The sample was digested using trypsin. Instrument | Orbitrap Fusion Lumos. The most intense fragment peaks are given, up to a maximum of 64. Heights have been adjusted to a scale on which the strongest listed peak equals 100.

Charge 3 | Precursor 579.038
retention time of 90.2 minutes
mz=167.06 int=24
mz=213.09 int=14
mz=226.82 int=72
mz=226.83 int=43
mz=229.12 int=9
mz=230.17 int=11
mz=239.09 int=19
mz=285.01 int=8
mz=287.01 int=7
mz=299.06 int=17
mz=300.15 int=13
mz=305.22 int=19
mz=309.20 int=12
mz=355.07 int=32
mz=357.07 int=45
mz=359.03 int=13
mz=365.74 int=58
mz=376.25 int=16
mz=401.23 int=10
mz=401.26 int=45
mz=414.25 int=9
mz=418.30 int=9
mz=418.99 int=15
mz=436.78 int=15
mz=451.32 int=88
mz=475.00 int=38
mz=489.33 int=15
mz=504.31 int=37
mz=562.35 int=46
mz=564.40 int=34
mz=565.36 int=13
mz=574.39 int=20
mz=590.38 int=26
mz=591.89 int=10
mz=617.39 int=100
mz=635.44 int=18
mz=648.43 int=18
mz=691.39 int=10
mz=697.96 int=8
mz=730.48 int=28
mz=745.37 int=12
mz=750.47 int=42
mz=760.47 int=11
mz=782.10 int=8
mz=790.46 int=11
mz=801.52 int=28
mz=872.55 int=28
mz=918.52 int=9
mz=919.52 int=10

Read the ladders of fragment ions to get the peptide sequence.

At charge 3+, a precursor m/z of 579.038 gives a neutral mass of 1734.092 Da.

Reading the y ions from the C-terminus, with water plus a proton (19.018) as the start:
y1 451.32: +432.30 = K(+304.21)
y2 564.40: +113.08 = L/I
y3 635.44: +71.04 = A
y4 750.47: +115.03 = D
From the final y ion to the whole peptide (MH+): 984.63 = an unresolved gap

In the b series, reading runs from the N-terminus and begins at a proton (1.007):
b1 376.25: +375.24 = A with the terminal +304.21
b2 504.31: +128.06 = Q
b3 617.39: +113.08 = L/I
b4 730.48: +113.09 = L/I
b5 801.52: +71.04 = A
b6 872.55: +71.03 = A

b 872.55 plus y 750.47 differs from the neutral mass plus two protons by 113.09 = L/I

The matching peptide is (+304.21)-AQLLAAIDALK(+304.21); 1734.090 Da is its calculated mass. The mass differences alone cannot distinguish L from I.

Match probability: 99%
Peak labels:
300.15 int. AID
305.22 intact tag
376.25 b1
451.32 y1
504.31 b2
564.40 y2
617.39 b3
635.44 y3
730.48 b4
750.47 y4
801.52 b5
872.55 b6